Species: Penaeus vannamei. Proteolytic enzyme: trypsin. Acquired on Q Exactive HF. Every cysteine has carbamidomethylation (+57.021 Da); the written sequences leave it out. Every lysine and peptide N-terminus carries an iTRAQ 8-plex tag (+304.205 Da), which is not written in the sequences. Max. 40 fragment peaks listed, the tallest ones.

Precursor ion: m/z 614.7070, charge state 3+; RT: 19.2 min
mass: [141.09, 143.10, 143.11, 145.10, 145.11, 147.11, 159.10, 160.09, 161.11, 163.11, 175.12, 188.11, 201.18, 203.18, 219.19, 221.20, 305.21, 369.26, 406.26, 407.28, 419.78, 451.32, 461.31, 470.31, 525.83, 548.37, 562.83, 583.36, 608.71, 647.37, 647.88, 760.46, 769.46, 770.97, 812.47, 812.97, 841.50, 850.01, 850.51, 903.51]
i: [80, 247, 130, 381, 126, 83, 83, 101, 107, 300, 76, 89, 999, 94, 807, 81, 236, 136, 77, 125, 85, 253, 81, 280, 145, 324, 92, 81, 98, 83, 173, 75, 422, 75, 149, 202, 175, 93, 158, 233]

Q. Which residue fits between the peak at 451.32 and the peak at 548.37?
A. The interval measures 97.05 and matches proline (P), residue mass 97.05.

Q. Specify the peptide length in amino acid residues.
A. Its length is 8 residues.

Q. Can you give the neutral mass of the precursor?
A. The expression (m/z − 1.00728) × 3 evaluates to 1841.099 Da.

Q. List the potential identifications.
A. TTKPEEPK [0.99]

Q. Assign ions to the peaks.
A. y1 451.32 | y2 548.37 | y5 903.51 | b1 406.26 | b3(2+) 470.31 | b5(2+) 583.36 | b6(2+) 647.88 | b3-H2O(2+) 461.31 | precursor-H2O(3+) 608.71 | cleaved tag 305.21

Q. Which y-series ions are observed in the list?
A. y1, y2 and y5.

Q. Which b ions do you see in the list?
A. b1, b3, b5 and b6.

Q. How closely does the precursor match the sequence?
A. Using the theoretical m/z of 614.7082, one obtains an error of -1.9 ppm.